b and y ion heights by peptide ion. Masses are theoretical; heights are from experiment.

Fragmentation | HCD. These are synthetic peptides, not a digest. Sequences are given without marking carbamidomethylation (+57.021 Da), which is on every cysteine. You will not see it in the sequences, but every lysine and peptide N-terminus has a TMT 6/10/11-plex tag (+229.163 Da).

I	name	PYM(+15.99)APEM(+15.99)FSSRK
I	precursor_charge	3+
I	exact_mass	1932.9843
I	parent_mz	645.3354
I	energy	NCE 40
266.692:39 y2++
310.208:37 y3++
327.223:6 b1
353.724:9 y4++
376.276:100 y1
427.258:33 y5++
490.286:85 b2
500.776:9 y6++
532.377:4 y2
613.824:24 y8++
637.322:35 b3
649.342:9 y9++
706.441:13 y4
708.359:50 b4
853.509:17 y5
934.454:20 b6
1226.640:9 y8

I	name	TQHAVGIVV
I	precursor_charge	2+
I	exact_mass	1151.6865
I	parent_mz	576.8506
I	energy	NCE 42
217.155:6 y2
331.218:5 b1
334.190:100 b4++
383.724:16 b5++
412.235:45 b6++
459.276:52 b2
596.335:23 b3
667.372:13 b4
766.441:3 b5
823.462:10 b6

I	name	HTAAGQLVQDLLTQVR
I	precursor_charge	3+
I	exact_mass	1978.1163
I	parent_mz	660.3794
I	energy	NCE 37
175.119:15 y1
234.642:4 b2++
270.161:11 b3++
274.187:5 y2
305.679:16 b4++
334.190:9 b5++
365.235:1 y6++
367.229:8 b1
398.219:100 b6++
402.246:7 y3
454.761:36 b7++
468.277:7 b2
503.294:27 y4
504.295:7 b8++
539.314:17 b3
610.351:16 b4
616.378:25 y5
625.838:6 b10++
667.372:25 b5
685.394:2 y12++
729.462:34 y6
795.431:63 b6
844.489:40 y7
908.515:22 b7
972.547:61 y8
1007.584:8 b8
1071.616:24 y9
1184.700:6 y10
1250.669:2 b10

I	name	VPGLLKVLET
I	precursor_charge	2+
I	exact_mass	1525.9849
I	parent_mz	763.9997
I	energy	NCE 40
329.239:100 b1
426.291:2 b2
483.313:3 b3
533.873:20 b6++
583.407:13 b7++
596.397:7 b4
599.884:3 y9++
639.949:7 b8++
704.471:7 b9++
709.481:5 b5
818.518:11 y5
931.603:5 y6
1044.687:3 y7
1101.708:3 y8
1198.761:34 y9

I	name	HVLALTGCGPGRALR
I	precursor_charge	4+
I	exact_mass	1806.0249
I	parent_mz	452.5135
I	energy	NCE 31
175.119:19 y1
184.118:4 b1++
233.652:11 b2++
288.203:3 y2
290.194:20 b3++
325.713:23 b4++
335.211:3 y6++
363.722:6 y7++
367.229:68 b1
443.737:9 y8++
466.298:77 b2
472.248:48 y9++
522.772:100 y10++
579.314:52 y11++
614.833:100 y12++
650.419:31 b4
671.375:15 y13++
763.503:3 b5

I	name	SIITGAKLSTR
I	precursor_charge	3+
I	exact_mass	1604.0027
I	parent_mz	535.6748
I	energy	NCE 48
175.119:76 y1
276.167:12 y2
317.202:91 b1
363.199:15 y3
430.286:100 b2
452.793:3 y6++
476.283:12 y4
481.303:6 y7++
531.827:10 y8++
543.370:44 b3
565.371:31 b7++
588.369:14 y9++
621.913:4 b8++
644.418:12 b4
644.911:3 y10++
665.429:2 b9++
701.440:25 b5
715.953:5 b10++
772.477:17 b6
961.599:11 y7
1062.647:15 y8
1175.731:6 y9